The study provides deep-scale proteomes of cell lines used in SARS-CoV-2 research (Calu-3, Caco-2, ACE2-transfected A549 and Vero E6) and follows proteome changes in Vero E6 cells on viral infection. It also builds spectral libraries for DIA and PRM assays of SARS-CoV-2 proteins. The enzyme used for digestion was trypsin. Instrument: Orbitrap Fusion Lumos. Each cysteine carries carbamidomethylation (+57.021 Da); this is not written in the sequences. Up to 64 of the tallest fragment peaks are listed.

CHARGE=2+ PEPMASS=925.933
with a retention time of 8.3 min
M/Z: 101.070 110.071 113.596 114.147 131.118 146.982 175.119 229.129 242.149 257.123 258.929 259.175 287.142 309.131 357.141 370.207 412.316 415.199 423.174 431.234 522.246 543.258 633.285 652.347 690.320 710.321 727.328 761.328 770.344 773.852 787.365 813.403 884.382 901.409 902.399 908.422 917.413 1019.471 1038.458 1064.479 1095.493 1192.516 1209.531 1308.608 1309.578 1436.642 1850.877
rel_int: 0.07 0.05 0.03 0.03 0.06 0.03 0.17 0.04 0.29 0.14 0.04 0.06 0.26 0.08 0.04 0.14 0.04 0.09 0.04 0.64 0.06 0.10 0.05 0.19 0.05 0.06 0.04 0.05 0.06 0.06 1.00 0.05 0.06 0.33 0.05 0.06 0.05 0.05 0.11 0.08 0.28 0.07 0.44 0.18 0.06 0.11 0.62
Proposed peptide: (ac)-MLQQVNGHNPGSDGQAR - very strong
Mods: acetylation on the N-terminus; Explained intensity: 78%; Bond coverage: 12 of 16; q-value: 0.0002; Measured neutral mass: 1849.851 Da; Residues the ladder does not order: M1-L2, S12-D13, G14-A16
Assignments: y1 (175.119) | y4 (431.234) | y6 (633.285) | y7 (690.320) | y8 (787.365) | y9 (901.409) | y10 (1038.458) | y11 (1095.493) | y12 (1209.531) | y13 (1308.608) | y14 (1436.642) | b2 (287.142) | b3 (415.199) | b4 (543.258) | b7 (813.403) | b9 (1064.479) | y2-NH3 (229.129) | y8-NH3 (770.344) | y9-NH3 (884.382) | y12-NH3 (1192.516) | y14-NH3^2+ (710.321) | y15-H2O^2+ (773.852) | precursor-NH3^2+ (917.413) | internal LQ (242.149) | internal QQ (257.123) | internal NGH (309.131) | internal PGSD (357.141) | internal LQQ (370.207) | internal NGHN (423.174) | immonium Q (101.070) | immonium H (110.071)